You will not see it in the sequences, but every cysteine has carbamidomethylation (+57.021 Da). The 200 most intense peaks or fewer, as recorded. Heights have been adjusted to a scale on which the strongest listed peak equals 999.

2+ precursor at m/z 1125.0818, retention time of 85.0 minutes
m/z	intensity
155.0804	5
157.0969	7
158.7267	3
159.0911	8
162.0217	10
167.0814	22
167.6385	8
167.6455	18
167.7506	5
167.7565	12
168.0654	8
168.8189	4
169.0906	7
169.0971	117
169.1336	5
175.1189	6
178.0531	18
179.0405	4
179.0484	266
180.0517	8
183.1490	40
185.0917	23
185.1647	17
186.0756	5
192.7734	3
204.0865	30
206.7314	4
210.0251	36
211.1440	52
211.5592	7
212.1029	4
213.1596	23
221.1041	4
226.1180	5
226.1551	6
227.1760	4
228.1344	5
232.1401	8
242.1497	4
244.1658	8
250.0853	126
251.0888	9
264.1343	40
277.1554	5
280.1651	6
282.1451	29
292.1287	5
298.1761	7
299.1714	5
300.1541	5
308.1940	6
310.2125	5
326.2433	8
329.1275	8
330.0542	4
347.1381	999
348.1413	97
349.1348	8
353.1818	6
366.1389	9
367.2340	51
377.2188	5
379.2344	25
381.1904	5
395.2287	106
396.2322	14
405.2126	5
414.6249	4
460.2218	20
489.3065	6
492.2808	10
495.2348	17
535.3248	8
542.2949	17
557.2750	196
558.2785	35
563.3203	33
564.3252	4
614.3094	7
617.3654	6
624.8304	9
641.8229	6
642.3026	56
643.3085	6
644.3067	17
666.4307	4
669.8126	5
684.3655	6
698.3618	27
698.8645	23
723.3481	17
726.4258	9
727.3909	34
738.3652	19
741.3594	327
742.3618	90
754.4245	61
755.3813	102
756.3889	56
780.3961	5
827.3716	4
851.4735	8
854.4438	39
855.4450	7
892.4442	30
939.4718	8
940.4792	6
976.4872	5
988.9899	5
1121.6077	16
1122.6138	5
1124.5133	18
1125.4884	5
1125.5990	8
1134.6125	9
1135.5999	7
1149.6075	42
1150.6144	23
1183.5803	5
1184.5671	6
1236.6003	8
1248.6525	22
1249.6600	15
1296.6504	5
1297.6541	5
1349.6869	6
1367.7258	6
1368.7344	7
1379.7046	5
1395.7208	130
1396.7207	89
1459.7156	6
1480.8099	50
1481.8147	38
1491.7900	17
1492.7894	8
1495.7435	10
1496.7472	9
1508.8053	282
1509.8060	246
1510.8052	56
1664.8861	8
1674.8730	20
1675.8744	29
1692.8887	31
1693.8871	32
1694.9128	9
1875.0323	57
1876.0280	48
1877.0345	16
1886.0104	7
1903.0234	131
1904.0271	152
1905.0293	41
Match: VIIYQHPPWNFIPSPLPAC 99%
PTMs: only the fixed ones
Formula: C109H157N25O25S
Precursor mass error: -0.6 ppm
Matched intensity: 85%
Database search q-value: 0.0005
Protein: Failed axon connections protein (PLOB_00025530, A0ABN8NQE3)
Position in protein: 76-94
Neutral mass: 2248.149 Da
Peak annotations: 157.0969 internal PS-CO, 159.0911 imm. W, 167.0814 internal PS-H2O, 169.0971 internal PA, 179.0484 y1, 180.0517 y1 M+1, 183.1490 internal IP-CO, 185.0917 internal PS, 185.1647 a2, 211.1440 internal IP, 213.1596 b2, 227.1760 internal II, 250.0853 y2, 251.0888 y2 M+1, 264.1343 internal YQ-CO, 277.1554 internal IY, 280.1651 internal IPS-H2O, 282.1451 internal PSP, 292.1287 internal YQ, 298.1761 internal IPS, 308.1940 internal PLP, 326.2433 b3, 329.1275 y3-H2O, 347.1381 y3, 348.1413 y3 M+1, 379.2344 internal PLPA, 381.1904 internal PPW, 395.2287 internal IPSP, 396.2322 internal IPSP M+1, 405.2126 internal IYQ, 460.2218 y4, 489.3065 b4, 492.2808 internal PSPLP, 495.2348 internal PPWN, 557.2750 y5, 558.2785 y5 M+1, 563.3203 internal PSPLPA, 564.3252 internal PSPLPA M+1, 617.3654 b5, 624.8304 b10^2+, 642.3026 internal PPWNF, 643.3085 internal PPWNF M+1, 644.3067 y6, 698.3618 b11^2+, 698.8645 b11^2+ M+1, 723.3481 y7-H2O, 726.4258 a6, 741.3594 y7, 742.3618 y7 M+1, 754.4245 b6, 851.4735 b7, 854.4438 y8, 855.4450 y8 M+1, 1134.6125 b9, 1248.6525 b10, 1249.6600 b10 M+1, 1367.7258 a11, 1368.7344 a11 M+1, 1395.7208 b11, 1396.7207 b11 M+1, 1480.8099 a12, 1481.8147 a12 M+1, 1491.7900 b12-NH3, 1492.7894 b12-NH3 M+1, 1495.7435 y13, 1496.7472 y13 M+1, 1508.8053 b12, 1509.8060 b12 M+1, 1510.8052 b12 M+2, 1664.8861 a14, 1674.8730 b14-H2O, 1675.8744 b14-NH3, 1692.8887 b14, 1693.8871 b14 M+1, 1875.0323 a16, 1876.0280 a16 M+1, 1877.0345 a16 M+2, 1886.0104 b16-NH3, 1903.0234 b16, 1904.0271 b16 M+1, 1905.0293 b16 M+2

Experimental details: This one is from Porites lobata. Recorded for this sample: material: coral fragment; extract: host S9 post-mitochondrial protein fraction, tryptic digest. Protein digestion was performed with trypsin. Peptides were fragmented with HCD and the spectra were recorded on Q Exactive.